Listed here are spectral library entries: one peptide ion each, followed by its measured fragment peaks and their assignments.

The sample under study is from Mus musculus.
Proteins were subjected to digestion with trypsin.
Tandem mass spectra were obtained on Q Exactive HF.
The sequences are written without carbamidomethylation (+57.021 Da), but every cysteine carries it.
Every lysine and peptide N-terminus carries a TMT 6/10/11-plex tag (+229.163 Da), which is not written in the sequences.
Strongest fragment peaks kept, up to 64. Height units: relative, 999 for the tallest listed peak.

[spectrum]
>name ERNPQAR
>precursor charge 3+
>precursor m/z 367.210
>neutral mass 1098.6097
| mz | Relative | ion |
| ----- | ----- | ----- |
| 110.072 | 999 |  |
| 230.171 | 925 | intact tag |
| 175.119 | 630 | y1 |
| 184.629 | 353 |  |
| 330.234 | 233 |  |
| 376.276 | 202 |  |
| 158.093 | 191 | y1-NH3 |
| 112.088 | 185 | Imm-R-NH3 |
| 247.197 | 158 |  |
| 402.219 | 143 |  |
| 102.056 | 129 | Imm-E |
| 115.087 | 121 |  |
| 243.175 | 121 |  |
| 207.140 | 118 |  |
| 274.188 | 117 |  |
| 471.270 | 113 | y4 |
| 447.315 | 105 |  |
| 156.077 | 91 |  |
| 339.235 | 90 |  |
| 375.236 | 90 |  |
| 116.071 | 89 |  |
| 176.160 | 87 |  |
| 167.082 | 87 |  |
| 101.071 | 84 | Imm-Q |
| 368.926 | 80 |  |
| 246.156 | 75 | y2 |
| 239.139 | 73 |  |
| 173.150 | 73 |  |
| 201.124 | 71 |  |
| 238.604 | 70 |  |
| 159.101 | 65 |  |
| 173.129 | 65 |  |
| 155.082 | 65 |  |
| 170.121 | 64 |  |
| 359.212 | 62 | b1 |
| 120.081 | 54 |  |
| 273.213 | 54 |  |
| 258.160 | 53 | b2(2+) |
| 331.217 | 52 | a1 |
| 195.077 | 52 |  |
| 259.197 | 51 |  |
| 369.200 | 51 |  |
| 113.072 | 50 |  |
| 612.331 | 50 | b3-NH3 |
| 262.656 | 50 |  |
| 257.190 | 50 |  |
| 141.066 | 49 |  |
| 374.215 | 49 | y3 |
| 200.624 | 49 |  |
| 357.189 | 48 | y3-NH3 |
| 301.186 | 48 |  |
| 585.312 | 47 | y5 |
| 175.156 | 46 |  |
| 345.198 | 45 |  |
| 253.093 | 44 |  |
| 157.109 | 43 | y1-H2O |
| 287.192 | 43 |  |
| 530.350 | 43 |  |
| 185.093 | 43 |  |
| 226.119 | 43 |  |
| 201.099 | 42 |  |
| 186.154 | 42 |  |
| 248.181 | 42 |  |
| 315.182 | 40 | b3(2+) |
Confidence in the match: probable, 90%

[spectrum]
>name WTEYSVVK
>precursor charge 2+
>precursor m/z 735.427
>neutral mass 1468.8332
| mz | Relative | ion |
| ----- | ----- | ----- |
| 230.170 | 999 | intact tag |
| 376.276 | 359 | y1 |
| 646.340 | 263 | b3 |
| 416.250 | 223 | b1 |
| 896.437 | 196 | b5 |
| 475.344 | 186 | y2 |
| 809.406 | 153 | b4 |
| 388.255 | 146 | a1 |
| 661.446 | 130 | y4 |
| 517.298 | 93 | b2 |
| 824.509 | 89 | y5 |
| 1054.605 | 87 | y7 |
| 188.160 | 84 |  |
| 995.506 | 83 | b6 |
| 574.413 | 82 | y3 |
| 618.348 | 81 | a3 |
| 878.425 | 76 | b5-H2O |
| 1312.720 | 69 |  |
| 781.409 | 66 | a4 |
| 176.160 | 59 |  |
| 173.150 | 57 |  |
| 953.553 | 55 | y6 |
| 574.270 | 52 |  |
| 175.156 | 51 |  |
| 977.497 | 50 | b6-H2O |
| 1315.725 | 48 |  |
| 231.098 | 47 | int TE |
| 186.153 | 42 |  |
| 1094.568 | 42 | b7 |
| 460.224 | 42 |  |
| 868.436 | 40 | a5 |
| 136.076 | 39 | Imm-Y |
| 463.182 | 32 |  |
| 229.167 | 31 |  |
| 1311.710 | 30 |  |
| 967.508 | 29 | a6 |
| 302.585 | 28 |  |
| 120.081 | 27 |  |
| 110.072 | 26 |  |
| 489.303 | 26 | a2 |
| 602.313 | 25 |  |
| 758.349 | 17 |  |
| 394.160 | 16 | int TEY |
| 481.194 | 15 | int TEYS |
| 740.342 | 15 |  |
| 628.327 | 15 | b3-H2O |
| 473.271 | 13 |  |
| 362.135 | 13 |  |
| 200.140 | 11 |  |
| 332.159 | 11 |  |
| 1316.712 | 11 |  |
| 523.347 | 10 |  |
| 251.102 | 10 | int YS |
| 155.126 | 10 |  |
Confidence in the match: secure, 99%

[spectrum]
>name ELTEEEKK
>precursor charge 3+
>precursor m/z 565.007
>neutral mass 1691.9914
| mz | Relative | ion |
| ----- | ----- | ----- |
| 230.171 | 999 | intact tag |
| 769.446 | 361 |  |
| 359.213 | 356 | b1 |
| 768.443 | 335 |  |
| 376.276 | 248 | y1 |
| 331.218 | 200 | a1 |
| 1378.750 | 173 |  |
| 831.430 | 169 | b5 |
| 767.942 | 166 |  |
| 472.297 | 160 | b2 |
| 1382.771 | 148 |  |
| 1384.764 | 147 |  |
| 1376.748 | 133 |  |
| 667.900 | 127 | y7(2+) |
| 702.389 | 118 | b4 |
| 173.150 | 106 |  |
| 188.160 | 93 |  |
| 573.345 | 86 | b3 |
| 176.160 | 82 |  |
| 186.153 | 72 |  |
| 759.434 | 69 |  |
| 732.424 | 67 |  |
| 431.793 | 67 | y3(2+) |
| 960.478 | 66 | b6 |
| 576.409 | 65 |  |
| 674.393 | 63 | a4 |
| 444.303 | 61 | a2 |
| 668.378 | 59 |  |
| 156.123 | 58 |  |
| 1366.746 | 53 |  |
| 1361.720 | 53 |  |
| 1177.656 | 52 |  |
| 496.314 | 52 | y4(2+) |
| 1064.582 | 51 |  |
| 155.126 | 50 |  |
| 1179.668 | 48 |  |
| 611.360 | 48 | y6(2+) |
| 158.130 | 47 |  |
| 367.272 | 47 | y2(2+) |
| 1360.735 | 46 |  |
| 803.436 | 45 | a5 |
| 214.677 | 40 |  |
| 175.157 | 28 |  |
| 102.056 | 27 | Imm-E |
| 1159.617 | 27 |  |
| 1180.653 | 27 |  |
| 1066.595 | 26 |  |
| 1308.721 | 26 |  |
| 977.503 | 26 |  |
| 834.496 | 25 |  |
| 659.370 | 25 | b7(2+) |
| 708.459 | 25 |  |
| 705.453 | 25 |  |
| 733.534 | 24 | y2 |
| 1306.715 | 23 |  |
| 747.932 | 23 |  |
| 684.377 | 23 | b4-H2O |
| 489.359 | 22 |  |
| 157.133 | 22 |  |
| 214.664 | 22 |  |
| 704.457 | 21 |  |
| 172.060 | 20 |  |
| 1120.664 | 20 | y5 |
| 966.546 | 20 |  |
Confidence in the match: secure, 99%

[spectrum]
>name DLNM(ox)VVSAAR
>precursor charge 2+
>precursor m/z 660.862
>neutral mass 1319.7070
| mz | Relative | ion |
| ----- | ----- | ----- |
| 230.170 | 999 | intact tag |
| 628.862 | 464 | parent-CH4SO(2+) |
| 175.119 | 327 | y1 |
| 345.197 | 293 | b1 |
| 376.276 | 289 |  |
| 655.361 | 227 | b4-CH4SO |
| 572.324 | 206 | b3 |
| 912.528 | 204 | y9-CH4SO |
| 1099.591 | 191 |  |
| 754.431 | 165 | b5-CH4SO |
| 1102.601 | 153 |  |
| 110.072 | 151 |  |
| 188.160 | 137 |  |
| 607.885 | 134 |  |
| 579.370 | 129 |  |
| 273.213 | 127 |  |
| 544.330 | 118 | a3 |
| 700.421 | 116 |  |
| 158.093 | 109 | y1-NH3 |
| 985.589 | 94 |  |
| 458.281 | 93 | b2 |
| 229.130 | 84 | y2-NH3 |
| 576.356 | 83 |  |
| 186.153 | 80 |  |
| 593.345 | 75 |  |
| 248.181 | 73 |  |
| 799.440 | 70 | y8-CH4SO |
| 632.310 | 67 |  |
| 1098.585 | 67 |  |
| 853.503 | 66 | b6-CH4SO |
| 136.076 | 64 |  |
| 112.087 | 61 | Imm-R-NH3 |
| 143.118 | 60 |  |
| 258.145 | 59 | int VSA |
| 229.167 | 57 |  |
| 472.251 | 57 |  |
| 602.365 | 57 | y6 |
| 387.199 | 55 | y4-NH3 |
| 155.082 | 54 |  |
| 176.160 | 54 |  |
| 689.439 | 53 |  |
| 447.315 | 52 |  |
| 180.102 | 52 |  |
| 1027.553 | 52 |  |
| 607.837 | 52 |  |
| 628.341 | 52 |  |
| 430.287 | 51 | a2 |
| 301.244 | 48 |  |
| 922.514 | 47 |  |
| 526.320 | 46 |  |
| 685.403 | 46 | y7-CH4SO |
| 719.359 | 45 | b4 |
| 173.150 | 45 |  |
| 404.225 | 44 | y4 |
| 116.071 | 43 |  |
| 459.230 | 43 |  |
| 505.318 | 43 |  |
| 809.461 | 42 |  |
| 940.526 | 42 | b7-CH4SO |
| 489.360 | 42 |  |
| 527.303 | 41 |  |
| 639.403 | 41 |  |
| 175.156 | 40 |  |
| 299.192 | 40 |  |
Confidence in the match: secure, 99%

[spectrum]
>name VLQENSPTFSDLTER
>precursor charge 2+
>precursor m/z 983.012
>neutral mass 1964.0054
| mz | Relative | ion |
| ----- | ----- | ----- |
| 230.170 | 999 | intact tag |
| 329.239 | 524 | b1 |
| 518.294 | 398 | y4 |
| 301.244 | 389 | a1 |
| 175.119 | 293 | y1 |
| 442.323 | 238 | b2 |
| 570.382 | 178 | b3 |
| 813.469 | 148 | b5 |
| 699.425 | 133 | b4 |
| 433.298 | 130 |  |
| 900.500 | 129 | b6 |
| 1065.523 | 107 | y9 |
| 120.081 | 79 | Imm-F |
| 376.276 | 72 |  |
| 1266.597 | 71 | y11 |
| 188.160 | 70 |  |
| 1122.626 | 69 |  |
| 1636.787 | 68 | y14 |
| 548.236 | 65 | int PTFSD |
| 872.507 | 64 | a6 |
| 1152.556 | 64 | y10 |
| 176.160 | 61 |  |
| 158.093 | 58 | y1-NH3 |
| 1807.894 | 52 |  |
| 542.389 | 49 | a3 |
| 414.328 | 46 | a2 |
| 343.255 | 45 |  |
| 199.108 | 43 | int PT |
| 633.322 | 43 | y5 |
| 1395.642 | 43 | y12 |
| 503.266 | 43 |  |
| 229.167 | 41 |  |
| 173.150 | 41 |  |
| 405.210 | 40 | y3 |
| 720.354 | 40 | y6 |
| 671.437 | 40 |  |
| 1506.675 | 40 | y13-NH3 |
| 116.071 | 39 |  |
| 1523.697 | 38 | y13 |
| 1808.869 | 36 |  |
| 388.183 | 35 | y3-NH3 |
| 459.349 | 35 |  |
| 186.153 | 35 |  |
| 175.156 | 34 |  |
| 269.125 | 34 |  |
| 181.097 | 33 | int PT-H2O |
| 1447.727 | 33 | b11 |
| 304.161 | 32 | y2 |
| 112.088 | 31 | Imm-R-NH3 |
| 867.422 | 31 | y7 |
| 785.474 | 31 | a5 |
| 474.267 | 30 |  |
| 110.072 | 30 |  |
| 136.076 | 30 |  |
| 619.363 | 29 |  |
| 530.226 | 29 |  |
| 287.135 | 29 | y2-NH3 |
| 231.098 | 28 | int TE |
| 500.284 | 27 | y4-H2O |
| 1249.567 | 27 | y11-NH3 |
| 616.296 | 27 | y5-NH3 |
| 1534.846 | 27 |  |
| 328.256 | 25 |  |
| 1806.884 | 25 |  |
Confidence in the match: secure, 99%